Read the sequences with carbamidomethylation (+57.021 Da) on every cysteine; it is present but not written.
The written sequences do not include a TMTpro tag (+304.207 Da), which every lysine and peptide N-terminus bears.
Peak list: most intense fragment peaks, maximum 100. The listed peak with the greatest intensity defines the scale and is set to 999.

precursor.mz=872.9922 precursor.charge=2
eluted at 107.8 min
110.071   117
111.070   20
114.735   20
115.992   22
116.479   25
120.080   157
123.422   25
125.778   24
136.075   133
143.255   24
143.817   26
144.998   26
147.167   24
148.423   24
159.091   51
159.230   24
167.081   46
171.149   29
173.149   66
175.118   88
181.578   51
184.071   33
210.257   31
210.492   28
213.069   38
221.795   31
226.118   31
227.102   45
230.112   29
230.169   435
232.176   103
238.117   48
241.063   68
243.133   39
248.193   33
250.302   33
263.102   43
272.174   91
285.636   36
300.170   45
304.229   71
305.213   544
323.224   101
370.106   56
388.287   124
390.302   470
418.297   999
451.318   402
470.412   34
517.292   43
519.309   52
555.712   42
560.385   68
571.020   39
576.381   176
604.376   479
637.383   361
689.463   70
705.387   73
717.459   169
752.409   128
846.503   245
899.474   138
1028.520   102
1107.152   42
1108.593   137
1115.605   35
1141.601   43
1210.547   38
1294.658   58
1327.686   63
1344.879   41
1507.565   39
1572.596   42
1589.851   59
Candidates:
* LWIEFDGEK: near certain, 99%
PTMs: only the fixed ones | Chemical formula: C70[13C]14H127N13[15N]4O22 | Explained intensity: 64% | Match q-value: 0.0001 | Protein's organism: Mus musculus | Precursor neutral mass: 1743.970 Da | Order not fixed by the main ion series: G7-E8
Fragment ions:
b1 418.297
whole tag 305.213
b2 604.376
a1 390.302
y1 451.318
y3 637.383
b4 846.503
a2 576.381
b3 717.459
Imm-F 120.080
y5 899.474
b6 1108.593
y4 752.409
y6 1028.520
internal WI-CO 272.174
a3 689.463
y8 1327.686
b8 1294.658
Imm-W 159.091
internal WI 300.170
y7 1141.601
internal FD 263.102
internal IE 243.133

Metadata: The sample was prepared from Mus musculus. Sample conditions: material: chondrocytes; extract: total protein (unenriched); fraction: 11. The digest was prepared with trypsin. Mass spectrometer: Orbitrap Fusion Lumos.